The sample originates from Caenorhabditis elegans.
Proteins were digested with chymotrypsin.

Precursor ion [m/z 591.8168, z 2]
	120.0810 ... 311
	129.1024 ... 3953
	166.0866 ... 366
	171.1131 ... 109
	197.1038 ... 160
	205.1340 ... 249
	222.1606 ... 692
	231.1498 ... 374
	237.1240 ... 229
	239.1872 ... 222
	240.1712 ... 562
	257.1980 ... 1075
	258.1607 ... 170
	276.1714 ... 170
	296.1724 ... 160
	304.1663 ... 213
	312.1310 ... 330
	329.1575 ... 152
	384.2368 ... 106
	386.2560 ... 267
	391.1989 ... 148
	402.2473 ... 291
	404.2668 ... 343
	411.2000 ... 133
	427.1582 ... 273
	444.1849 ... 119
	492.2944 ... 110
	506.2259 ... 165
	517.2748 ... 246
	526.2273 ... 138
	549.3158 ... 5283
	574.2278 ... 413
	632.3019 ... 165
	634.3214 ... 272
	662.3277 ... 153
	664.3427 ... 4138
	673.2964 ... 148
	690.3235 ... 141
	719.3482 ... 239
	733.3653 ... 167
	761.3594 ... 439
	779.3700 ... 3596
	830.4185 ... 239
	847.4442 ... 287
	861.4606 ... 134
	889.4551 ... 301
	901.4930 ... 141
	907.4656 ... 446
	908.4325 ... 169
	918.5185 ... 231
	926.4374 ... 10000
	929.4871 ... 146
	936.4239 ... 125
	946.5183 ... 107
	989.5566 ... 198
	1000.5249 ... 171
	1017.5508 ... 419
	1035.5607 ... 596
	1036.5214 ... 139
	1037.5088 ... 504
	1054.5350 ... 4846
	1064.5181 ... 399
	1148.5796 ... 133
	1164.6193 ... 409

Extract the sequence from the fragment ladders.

The precursor ion (m/z 591.8168, charge 2+) has a neutral mass of 1181.619 Da.

y ladder (C-terminus first), start = water + proton (19.018):
y1 166.0866: +147.0688 = F
y2 237.1240: +71.0374 = A
y4 492.2944: +255.1704 = maybe R + V; order not shown
y5 549.3158: +57.0214 = G
y6 664.3427: +115.0269 = D
y7 779.3700: +115.0273 = D
y8 926.4374: +147.0674 = F
y9 1054.5350: +128.0976 = K
Going from the last y ion to the whole peptide (MH+): 128.09 = K

The b ladder begins at 1.007 (a proton) and is read from the N-terminus:
b2 257.1980: +256.1907 = possibly K + K
b3 404.2668: +147.0688 = F
b5 634.3214: +230.0546 = possibly D + D
b7 847.4442: +213.1228 = maybe G + R, or N + V; order not shown
b8 946.5183: +99.0741 = V
b9 1017.5508: +71.0325 = A
Interval from the last b ion to the full peptide (MH+ less H2O): 147.06 = F

Across the two ladders, b 847.4442 to the complement of y 492.2944: 156.11 = R

The matching sequence is KKFDDGRVAF, which has a calculated mass of 1181.619 Da.

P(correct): 99%
Peak identities: y8 at 926.4374; y5 at 549.3158; y9 at 1054.5350; y6 at 664.3427; y7 at 779.3700; b2 at 257.1980; b2-NH3 at 240.1712; y9-NH3 at 1037.5088; y7-H2O at 761.3594; b9 at 1017.5508; y1 at 166.0866; b3 at 404.2668; imm(F) at 120.0810; b7 at 847.4442; b5 at 634.3214; b3-H2O at 386.2560; b7-NH3 at 830.4185; a8 at 918.5185; y2 at 237.1240; b2-H2O at 239.1872; a9 at 989.5566; b9-NH3 at 1000.5249; KF internal at 276.1714; y8-H2O at 908.4325; KFDD internal at 506.2259; DGR internal at 329.1575; KFD internal at 391.1989; b8-NH3 at 929.4871; y9-H2O at 1036.5214; DDGR internal at 444.1849; y4 at 492.2944; VA internal at 171.1131; b8 at 946.5183; GRVA internal at 384.2368